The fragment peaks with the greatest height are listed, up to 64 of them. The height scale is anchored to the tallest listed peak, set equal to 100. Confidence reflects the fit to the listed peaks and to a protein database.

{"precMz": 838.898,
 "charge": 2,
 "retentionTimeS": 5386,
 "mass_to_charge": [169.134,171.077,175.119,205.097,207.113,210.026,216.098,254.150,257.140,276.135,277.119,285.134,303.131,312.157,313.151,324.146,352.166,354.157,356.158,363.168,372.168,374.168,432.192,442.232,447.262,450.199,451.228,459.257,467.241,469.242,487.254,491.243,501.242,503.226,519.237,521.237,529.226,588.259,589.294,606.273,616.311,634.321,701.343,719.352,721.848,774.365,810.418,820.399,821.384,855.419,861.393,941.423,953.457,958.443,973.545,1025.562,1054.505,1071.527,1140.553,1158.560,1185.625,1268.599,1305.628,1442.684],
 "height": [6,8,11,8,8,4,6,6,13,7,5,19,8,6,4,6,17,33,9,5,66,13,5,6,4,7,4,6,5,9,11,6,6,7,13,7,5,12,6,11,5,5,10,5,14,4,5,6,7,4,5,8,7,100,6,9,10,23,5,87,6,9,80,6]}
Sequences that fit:
  SFHFSLPSSWYYR [secure]
Mods: none
Molecular formula: C82H105N19O20
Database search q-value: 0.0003
Protein match: Isoform 1 of Complement decay-accelerating factor (CD55, P08174-2)
Position in protein: 388-400
Neutral mass: 1675.781 Da
Ion assignments: 958.443 (y7), 1158.560 (y9), 1305.628 (y10), 372.168 (b3), 354.157 (b3-18), 1071.527 (y8), 285.134 (internal-FH), 721.848 (y11^2+), 257.140 (internal-FH-28), 519.237 (b4), 588.259 (b5-18), 175.119 (y1), 606.273 (b5), 1054.505 (y8-17), 701.343 (b6-18), 941.423 (y7-17), 207.113 (a2), 1442.684 (y11), 491.243 (a4), 501.242 (y3), 861.393 (y6), 719.352 (b6), 1140.553 (y9-18), 774.365 (y5)

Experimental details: Organism(s): Homo sapiens. Recorded for this sample: material: decellularized lung tissue. Proteins were cut into peptides with trypsin. How were the spectra acquired? On Orbitrap Fusion Lumos, using HCD.